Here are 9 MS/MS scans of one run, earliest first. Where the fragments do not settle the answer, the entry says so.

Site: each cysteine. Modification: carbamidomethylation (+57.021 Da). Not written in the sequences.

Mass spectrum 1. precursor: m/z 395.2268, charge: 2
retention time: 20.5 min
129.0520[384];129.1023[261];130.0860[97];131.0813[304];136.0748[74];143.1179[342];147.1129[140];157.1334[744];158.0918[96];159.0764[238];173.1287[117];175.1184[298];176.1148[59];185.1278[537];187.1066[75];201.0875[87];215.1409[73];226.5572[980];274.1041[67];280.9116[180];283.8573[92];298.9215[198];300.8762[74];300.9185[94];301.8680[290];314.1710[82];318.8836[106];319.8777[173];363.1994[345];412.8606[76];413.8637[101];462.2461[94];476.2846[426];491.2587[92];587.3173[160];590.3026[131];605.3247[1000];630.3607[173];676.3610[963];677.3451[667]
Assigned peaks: 175.1184 y1 +R, 363.1994 y3 +ST, 476.2846 y4 +L, 605.3247 y5 +E, 676.3610 y6 +A, 185.1278 b2 +LA, 314.1710 b3 +E, 158.0918 y1-NH3, 587.3173 y5-H2O, 157.1334 a2, 201.0875 internal AE
Best match: LAELSTR
Probability correct: 85%
Close rivals: n/a
Mods: none
Explained intensity: 45%

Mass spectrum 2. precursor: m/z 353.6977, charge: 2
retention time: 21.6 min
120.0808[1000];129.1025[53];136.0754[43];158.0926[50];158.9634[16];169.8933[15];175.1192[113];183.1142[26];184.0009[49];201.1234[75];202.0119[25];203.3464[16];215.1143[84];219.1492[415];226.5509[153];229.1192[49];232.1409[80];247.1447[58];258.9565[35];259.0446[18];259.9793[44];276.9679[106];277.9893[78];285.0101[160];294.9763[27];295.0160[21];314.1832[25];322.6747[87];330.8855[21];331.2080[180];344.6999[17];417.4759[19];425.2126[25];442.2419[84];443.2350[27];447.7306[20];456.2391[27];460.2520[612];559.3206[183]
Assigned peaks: none
Best match: unidentified

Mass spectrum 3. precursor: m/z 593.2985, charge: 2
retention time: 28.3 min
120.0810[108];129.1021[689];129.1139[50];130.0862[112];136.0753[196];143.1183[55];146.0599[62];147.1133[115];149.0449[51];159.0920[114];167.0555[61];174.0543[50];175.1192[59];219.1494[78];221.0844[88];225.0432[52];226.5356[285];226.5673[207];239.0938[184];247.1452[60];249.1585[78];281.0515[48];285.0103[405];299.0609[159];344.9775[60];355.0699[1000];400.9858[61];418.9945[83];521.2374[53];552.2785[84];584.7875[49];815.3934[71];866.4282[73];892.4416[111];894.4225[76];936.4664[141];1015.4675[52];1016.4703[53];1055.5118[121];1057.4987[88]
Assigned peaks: none
Best match: unidentified

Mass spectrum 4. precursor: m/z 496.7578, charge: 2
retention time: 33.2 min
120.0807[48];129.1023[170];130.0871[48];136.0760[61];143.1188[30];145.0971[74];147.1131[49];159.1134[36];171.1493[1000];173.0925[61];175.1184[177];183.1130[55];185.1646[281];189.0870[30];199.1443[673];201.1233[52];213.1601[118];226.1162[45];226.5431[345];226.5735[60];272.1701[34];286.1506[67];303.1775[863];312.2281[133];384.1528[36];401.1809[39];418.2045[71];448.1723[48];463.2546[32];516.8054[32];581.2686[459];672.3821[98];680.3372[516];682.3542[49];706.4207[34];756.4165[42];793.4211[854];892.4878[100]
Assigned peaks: none
Best match: none found
Some peaks fit a peptide that may have been co-isolated: VVIVYDQR/2 at m/z 496.28, with 175.1184 y1, 199.1443 b2, 303.1775 y2, 312.2281 b3, 418.2045 y3, 581.2686 y4, 680.3372 y5, 793.4211 y6, 892.4878 y7

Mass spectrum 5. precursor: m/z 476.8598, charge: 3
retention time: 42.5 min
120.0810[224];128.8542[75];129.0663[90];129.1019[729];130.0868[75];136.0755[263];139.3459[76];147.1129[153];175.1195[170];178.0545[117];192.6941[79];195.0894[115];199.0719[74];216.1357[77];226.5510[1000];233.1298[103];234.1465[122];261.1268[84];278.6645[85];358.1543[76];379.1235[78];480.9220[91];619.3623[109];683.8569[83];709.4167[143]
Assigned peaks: none
Best match: not identified

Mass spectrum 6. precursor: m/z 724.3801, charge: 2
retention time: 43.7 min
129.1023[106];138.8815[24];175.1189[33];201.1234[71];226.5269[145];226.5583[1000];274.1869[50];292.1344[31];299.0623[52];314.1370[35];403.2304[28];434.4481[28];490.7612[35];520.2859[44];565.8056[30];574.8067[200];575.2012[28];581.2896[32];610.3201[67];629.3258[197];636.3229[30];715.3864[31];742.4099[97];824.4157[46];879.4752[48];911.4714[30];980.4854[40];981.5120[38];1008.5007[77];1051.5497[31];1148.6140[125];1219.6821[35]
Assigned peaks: none
Best match: unidentified

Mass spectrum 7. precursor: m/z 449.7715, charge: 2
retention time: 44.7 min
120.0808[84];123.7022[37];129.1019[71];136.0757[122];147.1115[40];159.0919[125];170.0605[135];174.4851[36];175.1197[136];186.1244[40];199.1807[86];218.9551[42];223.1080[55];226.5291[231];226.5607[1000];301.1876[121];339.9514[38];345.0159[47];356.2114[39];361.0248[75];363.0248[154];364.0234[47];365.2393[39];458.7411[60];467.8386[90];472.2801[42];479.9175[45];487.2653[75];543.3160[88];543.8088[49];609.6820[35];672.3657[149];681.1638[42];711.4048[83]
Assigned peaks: 175.1197 y1 +R, 472.2801 y4 +PSL, 543.3160 y5 +A, 672.3657 y6 +E, 356.2114 b3 +LLE, 199.1807 a2
Best match: LLEAPSLR
Probability correct: 75%
Close rivals: n/a

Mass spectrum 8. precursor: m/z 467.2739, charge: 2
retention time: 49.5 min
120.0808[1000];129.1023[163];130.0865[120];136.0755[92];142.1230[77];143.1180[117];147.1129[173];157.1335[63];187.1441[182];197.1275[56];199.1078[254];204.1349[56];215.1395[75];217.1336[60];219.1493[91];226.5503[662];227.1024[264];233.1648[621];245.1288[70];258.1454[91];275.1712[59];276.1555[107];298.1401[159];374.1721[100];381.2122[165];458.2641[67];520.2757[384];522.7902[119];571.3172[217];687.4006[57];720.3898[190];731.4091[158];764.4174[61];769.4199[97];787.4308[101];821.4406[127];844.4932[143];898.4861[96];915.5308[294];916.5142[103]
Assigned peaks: 147.1129 y1 +K, 204.1349 y2 +G, 275.1712 y3 +A, 687.4006 y7, 787.4308 b8, 129.1023 y1-H2O, 130.0865 y1-NH3, 258.1454 y3-NH3, 769.4199 b8-H2O, 219.1493 a2, 458.2641 prec-H2O++, 120.0808 imm F
Best match: VFEGIIAGK
Probability correct: 70%
Close rivals: n/a

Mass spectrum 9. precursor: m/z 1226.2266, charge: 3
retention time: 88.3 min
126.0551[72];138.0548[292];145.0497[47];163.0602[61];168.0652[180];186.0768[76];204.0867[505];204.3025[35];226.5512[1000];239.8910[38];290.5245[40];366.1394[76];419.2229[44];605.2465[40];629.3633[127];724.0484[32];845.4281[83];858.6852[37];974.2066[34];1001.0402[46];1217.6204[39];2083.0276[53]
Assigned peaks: none
Best match: no confident match

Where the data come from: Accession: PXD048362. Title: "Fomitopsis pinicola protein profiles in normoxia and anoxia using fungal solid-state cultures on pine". Derived from Fomitopsis pinicola. Proteins run briefly into SDS-PAGE, excised as a single band, trypsin digested; peptides analysed by LC-MS/MS on an Orbitrap (Q-Exactive HF / Exploris 480). Proteins were subjected to digestion with trypsin. The measurements were made on Orbitrap Exploris 480.